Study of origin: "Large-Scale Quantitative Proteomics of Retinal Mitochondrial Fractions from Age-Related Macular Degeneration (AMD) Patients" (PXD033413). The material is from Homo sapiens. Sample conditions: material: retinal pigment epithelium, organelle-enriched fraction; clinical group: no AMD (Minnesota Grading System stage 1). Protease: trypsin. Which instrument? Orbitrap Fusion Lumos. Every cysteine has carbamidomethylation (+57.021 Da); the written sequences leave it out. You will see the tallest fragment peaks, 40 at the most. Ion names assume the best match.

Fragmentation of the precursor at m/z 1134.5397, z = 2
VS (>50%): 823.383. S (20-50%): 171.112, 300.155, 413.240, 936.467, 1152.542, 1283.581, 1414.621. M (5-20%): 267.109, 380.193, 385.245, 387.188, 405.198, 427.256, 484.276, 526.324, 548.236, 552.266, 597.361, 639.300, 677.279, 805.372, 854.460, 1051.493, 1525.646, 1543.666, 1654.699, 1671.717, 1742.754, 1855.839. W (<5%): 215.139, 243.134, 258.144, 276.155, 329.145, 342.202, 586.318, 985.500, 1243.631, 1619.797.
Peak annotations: 276.155: y(2); 405.198: y(3); 552.266: y(4); 639.300: y(5); 823.383: y(7); 936.467: y(8); 1051.493: y(9); 1152.542: y(10); 1283.581: y(11); 1414.621: y(12); 1543.666: y(13); 1671.717: y(14); 1742.754: y(15); 1855.839: y(16); 171.112: b(2); 300.155: b(3); 413.240: b(4); 526.324: b(5); 597.361: b(6); 854.460: b(8); 985.500: b(9); 258.144: y(2)-H2O; 387.188: y(3)-H2O; 805.372: y(7)-H2O; 1525.646: y(13)-H2O; 1654.699: y(14)-NH3; 385.245: a(4); 215.139: int. EI-CO; 243.134: int. EI; 329.145: int. AQE; 342.202: int. VEI; 427.256: int. EILA; 548.236: int. PSSFE; 677.279: int. PSSFEE
Top candidate: AVEILAQEMMTDLPSSFEEK
Estimated probability: 0.99
Alternative assignments: none in contention
Molecular formula: C98H158N22O35S2; Monoisotopic mass: 2267.0701 Da; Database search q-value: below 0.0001; Protein match: Sterol carrier protein 2 (SCP2, P22307); Residues: 251-270; Taxon: Homo sapiens; Neutral mass: 2267.065 Da; Residues the ladder does not order: A1-V2, P14-S15, E19-K20